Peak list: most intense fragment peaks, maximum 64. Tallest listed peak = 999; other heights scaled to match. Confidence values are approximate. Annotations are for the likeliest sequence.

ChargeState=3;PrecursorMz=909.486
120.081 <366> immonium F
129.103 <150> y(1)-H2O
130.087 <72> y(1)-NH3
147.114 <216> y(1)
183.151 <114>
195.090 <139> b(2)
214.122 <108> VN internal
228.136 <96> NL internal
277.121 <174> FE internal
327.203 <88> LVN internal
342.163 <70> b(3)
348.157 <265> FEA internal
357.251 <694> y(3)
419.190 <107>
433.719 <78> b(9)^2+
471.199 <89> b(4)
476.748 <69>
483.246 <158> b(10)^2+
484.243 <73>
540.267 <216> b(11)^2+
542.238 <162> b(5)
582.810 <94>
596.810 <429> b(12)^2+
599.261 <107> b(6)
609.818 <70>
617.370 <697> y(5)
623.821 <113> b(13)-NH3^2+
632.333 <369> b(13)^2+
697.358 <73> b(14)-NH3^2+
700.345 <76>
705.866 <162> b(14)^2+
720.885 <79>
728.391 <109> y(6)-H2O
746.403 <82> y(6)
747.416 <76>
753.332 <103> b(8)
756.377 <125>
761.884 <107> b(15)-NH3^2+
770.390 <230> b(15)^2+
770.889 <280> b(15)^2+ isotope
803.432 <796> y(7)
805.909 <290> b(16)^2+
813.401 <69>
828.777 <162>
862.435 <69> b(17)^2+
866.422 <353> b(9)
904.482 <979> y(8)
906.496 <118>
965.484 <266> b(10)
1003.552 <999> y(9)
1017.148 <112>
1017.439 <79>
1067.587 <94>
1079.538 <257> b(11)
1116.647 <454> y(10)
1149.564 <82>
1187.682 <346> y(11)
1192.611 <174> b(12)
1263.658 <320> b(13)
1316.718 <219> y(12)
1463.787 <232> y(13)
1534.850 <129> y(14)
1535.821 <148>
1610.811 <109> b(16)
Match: GHFEAGPGLVNLAFEAIVTGEPYPIK
Chance of being right: 0.99
Calculated mass: 2725.4116 Da
Share of listed intensity explained: 87%
Bonds covered: 21 of 25
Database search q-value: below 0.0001
Observed mass: 2725.436 Da
Order not fixed by the main ion series: G1-H2, P7-G8, P22-Y23, P24-I25

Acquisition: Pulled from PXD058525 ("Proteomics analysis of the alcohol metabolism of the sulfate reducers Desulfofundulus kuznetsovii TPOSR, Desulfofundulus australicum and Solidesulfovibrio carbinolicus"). Conditions of this sample: material: cells; genotype: wild type; treatment: electron donor: ethanol; dose: 20 mM; medium: sulfate basal medium with cobalt and vitamin B12; time: mid-exponential phase. The enzyme used for digestion was trypsin. Spectra from Orbitrap Exploris 480, fragmentation method HCD.